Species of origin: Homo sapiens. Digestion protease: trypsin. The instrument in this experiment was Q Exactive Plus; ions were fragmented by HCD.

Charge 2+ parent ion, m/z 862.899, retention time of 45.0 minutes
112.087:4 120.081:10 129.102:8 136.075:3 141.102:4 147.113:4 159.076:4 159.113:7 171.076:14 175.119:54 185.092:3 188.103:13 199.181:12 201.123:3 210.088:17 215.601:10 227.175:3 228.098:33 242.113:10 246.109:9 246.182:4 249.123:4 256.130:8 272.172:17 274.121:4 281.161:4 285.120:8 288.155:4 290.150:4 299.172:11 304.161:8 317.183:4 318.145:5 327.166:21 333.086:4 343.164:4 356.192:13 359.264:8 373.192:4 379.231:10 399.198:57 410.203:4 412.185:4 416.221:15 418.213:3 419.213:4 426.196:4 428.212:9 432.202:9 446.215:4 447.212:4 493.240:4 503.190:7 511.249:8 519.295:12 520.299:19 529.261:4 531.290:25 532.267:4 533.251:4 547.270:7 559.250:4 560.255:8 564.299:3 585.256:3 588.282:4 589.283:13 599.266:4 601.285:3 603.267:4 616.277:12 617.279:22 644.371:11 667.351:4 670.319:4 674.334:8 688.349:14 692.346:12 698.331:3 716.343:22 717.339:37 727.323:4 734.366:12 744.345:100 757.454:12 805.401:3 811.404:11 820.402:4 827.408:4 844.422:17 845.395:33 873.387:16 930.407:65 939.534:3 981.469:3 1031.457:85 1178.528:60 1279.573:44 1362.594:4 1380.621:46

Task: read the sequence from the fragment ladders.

The 2+ precursor at m/z 862.899 corresponds to a neutral mass of 1723.783 Da.

The y ladder begins at 19.018 (water plus a proton) and is read from the C-terminus:
y1 175.119: +156.101 = R
y2 272.172: +97.053 = P
y3 432.202: +160.030 = C(+57.02)
y4 533.251: +101.049 = T
y6 744.345: +211.094 = possibly N + P
y7 873.387: +129.042 = E
y8 930.407: +57.020 = G
y9 1031.457: +101.050 = T
y10 1178.528: +147.071 = F
y11 1279.573: +101.045 = T
y12 1380.621: +101.048 = T
Subtract the last y ion from the whole peptide (MH+): 344.17 = an unassigned stretch

We read the b series from the N-terminus, starting from a proton (1.007):
b2 159.076: +158.069 = possibly A + S, or G + T
b3 246.109: +87.033 = S
b ion 547.270: +301.161 = an unassigned stretch

Joining the ladders at b 246.109 and y 1380.621: 99.07 = V

The steps fix <158.069>SVTTFTGE<211.094>TC[+57.0215]PR, where a mass stands for residues that they leave open.

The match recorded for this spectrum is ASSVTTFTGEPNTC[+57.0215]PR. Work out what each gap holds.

158.069 Da is AS, whose residues add up to 158.069.
211.094 Da is PN, whose residues add up to 211.096.
Whole peptide: calculated 1723.784 Da, measured 1723.783.

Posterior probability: 99%
Annotation:
- 175.119: y1
- 272.172: y2
- 432.202: y3
- 533.251: y4
- 744.345: y6
- 873.387: y7
- 930.407: y8
- 1031.457: y9
- 1178.528: y10
- 1279.573: y11
- 1380.621: y12
- 159.076: b2
- 246.109: b3
- 547.270: b6
- 727.323: y6-NH3
- 228.098: b3-H2O
- 327.166: b4-H2O
- 428.212: b5-H2O
- 529.261: b6-H2O
- 201.123: internal VT
- 249.123: internal TF
- 288.155: internal SVT
- 112.087: immonium R-NH3
- 120.081: immonium F